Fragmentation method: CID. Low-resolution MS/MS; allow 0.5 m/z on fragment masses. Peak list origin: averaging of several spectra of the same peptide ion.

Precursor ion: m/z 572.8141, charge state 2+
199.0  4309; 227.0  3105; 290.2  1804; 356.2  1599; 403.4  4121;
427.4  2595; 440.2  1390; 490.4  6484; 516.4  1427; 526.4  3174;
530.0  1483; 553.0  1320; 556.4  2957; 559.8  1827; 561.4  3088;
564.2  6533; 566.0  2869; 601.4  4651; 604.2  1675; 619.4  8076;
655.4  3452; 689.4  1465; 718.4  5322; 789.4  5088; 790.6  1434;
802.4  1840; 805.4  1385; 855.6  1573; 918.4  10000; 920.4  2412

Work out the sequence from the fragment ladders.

Neutral mass 1143.614 Da (precursor m/z 572.8141, 2+).

The y ions, taken from the C-terminus, build up from water plus a proton (19.018):
y2 290.2: +271.2 = a gap consistent with D + R
y3 403.4: +113.2 = L/I
y4 490.4: +87.0 = S
y5 619.4: +129.0 = E
y6 718.4: +99.0 = V
y7 789.4: +71.0 = A
y8 918.4: +129.0 = E
Step from the last y ion to MH+: 226.2 = a gap consistent with E + P, or L/I + L/I

We read the b series from the N-terminus, starting from a proton (1.007):
b2 227.0: +226.0 = a gap consistent with E + P, or L/I + L/I
b3 356.2: +129.2 = E
b4 427.4: +71.2 = A
b5 526.4: +99.0 = V
b6 655.4: +129.0 = E
b8 855.6: +200.2 = a gap consistent with A + E, or C + P, or L/I + S, or T + V
Interval from the last b ion to the full peptide (MH+ less H2O): 271.0 = a gap consistent with D + R

Result: {226.0}EAVESL{271.2}, incomplete where a mass is shown. L = Leu or Ile.

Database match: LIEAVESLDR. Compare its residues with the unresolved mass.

226.0 Da is LI, whose residues add up to 226.168.
271.2 Da is DR, whose residues add up to 271.128.
Peptide mass: 1143.614 Da (calculated).

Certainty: 0.99
Explained peaks: 290.2 y2; 403.4 y3; 490.4 y4; 619.4 y5; 718.4 y6; 789.4 y7; 918.4 y8; 516.4 y9^2; 227.0 b2; 356.2 b3; 427.4 b4; 526.4 b5; 655.4 b6; 855.6 b8; 199.0 a2; 564.2 p-18^2; 790.6 y7 13C